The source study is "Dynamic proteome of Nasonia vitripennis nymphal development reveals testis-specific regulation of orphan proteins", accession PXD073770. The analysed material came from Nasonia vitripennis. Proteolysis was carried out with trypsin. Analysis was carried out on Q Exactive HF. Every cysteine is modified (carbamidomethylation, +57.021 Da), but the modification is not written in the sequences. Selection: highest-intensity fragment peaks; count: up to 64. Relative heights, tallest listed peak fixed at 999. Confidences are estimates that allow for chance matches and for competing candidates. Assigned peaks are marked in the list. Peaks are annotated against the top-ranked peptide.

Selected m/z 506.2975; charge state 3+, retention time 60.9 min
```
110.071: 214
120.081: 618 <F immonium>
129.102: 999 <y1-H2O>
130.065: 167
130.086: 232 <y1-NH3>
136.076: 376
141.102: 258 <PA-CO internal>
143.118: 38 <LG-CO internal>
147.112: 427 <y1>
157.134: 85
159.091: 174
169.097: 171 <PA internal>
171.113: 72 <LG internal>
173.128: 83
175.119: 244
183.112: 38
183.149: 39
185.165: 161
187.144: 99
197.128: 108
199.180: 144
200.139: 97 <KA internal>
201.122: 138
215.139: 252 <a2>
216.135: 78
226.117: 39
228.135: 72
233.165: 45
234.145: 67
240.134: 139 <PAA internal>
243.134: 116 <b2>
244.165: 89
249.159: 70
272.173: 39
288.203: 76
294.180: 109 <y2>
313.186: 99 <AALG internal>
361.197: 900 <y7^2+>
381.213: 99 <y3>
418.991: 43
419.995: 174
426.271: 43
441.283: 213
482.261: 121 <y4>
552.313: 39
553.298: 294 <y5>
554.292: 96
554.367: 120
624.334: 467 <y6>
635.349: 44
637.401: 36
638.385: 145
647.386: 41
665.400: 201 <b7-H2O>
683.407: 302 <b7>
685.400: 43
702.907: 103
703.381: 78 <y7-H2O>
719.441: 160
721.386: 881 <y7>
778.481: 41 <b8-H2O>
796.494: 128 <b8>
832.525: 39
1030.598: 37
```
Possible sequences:
1. ELKAALGLPAATSFK 98%
Mods: none; Formula: C70H117N17O20; Intensity explained: 64%; From protein: Bifunctional purine biosynthesis protein ATIC (100116524, A0A7M7IVY6); Observed mass: 1515.871 Da